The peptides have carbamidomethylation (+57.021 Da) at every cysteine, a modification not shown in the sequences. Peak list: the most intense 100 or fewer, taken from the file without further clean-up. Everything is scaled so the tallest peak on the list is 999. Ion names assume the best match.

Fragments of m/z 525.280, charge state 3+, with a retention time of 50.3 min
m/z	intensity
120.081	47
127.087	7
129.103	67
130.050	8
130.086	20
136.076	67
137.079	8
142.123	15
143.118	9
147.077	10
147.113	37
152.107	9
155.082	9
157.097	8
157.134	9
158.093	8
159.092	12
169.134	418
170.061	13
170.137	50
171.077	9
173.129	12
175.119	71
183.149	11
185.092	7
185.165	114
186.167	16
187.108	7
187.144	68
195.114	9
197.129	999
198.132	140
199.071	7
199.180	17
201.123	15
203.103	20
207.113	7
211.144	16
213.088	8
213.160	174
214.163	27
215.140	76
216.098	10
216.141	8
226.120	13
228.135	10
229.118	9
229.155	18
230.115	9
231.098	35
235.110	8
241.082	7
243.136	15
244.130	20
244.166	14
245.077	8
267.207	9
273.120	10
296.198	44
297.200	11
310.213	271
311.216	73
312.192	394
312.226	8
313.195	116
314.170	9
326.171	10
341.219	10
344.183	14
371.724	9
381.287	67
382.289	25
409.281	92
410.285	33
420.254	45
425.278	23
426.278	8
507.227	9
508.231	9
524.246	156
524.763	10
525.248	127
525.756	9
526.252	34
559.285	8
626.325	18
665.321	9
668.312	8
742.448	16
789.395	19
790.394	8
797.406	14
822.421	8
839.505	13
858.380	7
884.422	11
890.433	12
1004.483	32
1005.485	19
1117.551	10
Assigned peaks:
m/z 147.113: y1
m/z 626.325: y5
m/z 789.395: y6
m/z 890.433: y7
m/z 1004.483: y8
m/z 1117.551: y9
m/z 559.285: y9++
m/z 215.140: b2
m/z 344.183: b3
m/z 129.103: y1-H2O
m/z 130.086: y1-NH3
m/z 229.155: y2-NH3
m/z 197.129: b2-H2O
m/z 326.171: b3-H2O
m/z 187.144: a2
m/z 341.219: internal IIN
m/z 136.076: imm Y
m/z 137.079: imm Y isotope
m/z 198.132: b2-H2O isotope
m/z 216.141: b2 isotope
m/z 790.394: y6 isotope
m/z 1005.485: y8 isotope
Match: LTEIINTYHENVK, 99%
Mods: none
Molecular formula: C70H112N18O23
Explained intensity: 35%
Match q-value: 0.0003
Neutral mass: 1572.818 Da
Residues the ladder does not order: L1-T2, H9-V12

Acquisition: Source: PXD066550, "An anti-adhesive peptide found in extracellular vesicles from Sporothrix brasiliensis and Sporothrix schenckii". The origin of the sample is Sporothrix sp. Extracellular vesicles were isolated from two sporotrichosis agents, Sporothrix brasiliensis and Sporothrix schenckii, grown on solid medium, and their protein cargo was characterised by label-free proteomics to find shared and species-specific components. Three biological replicates per species were run, mostly in technical duplicate. Digestion: trypsin. Tandem mass spectra were obtained on Orbitrap Exploris 480 by means of HCD fragmentation.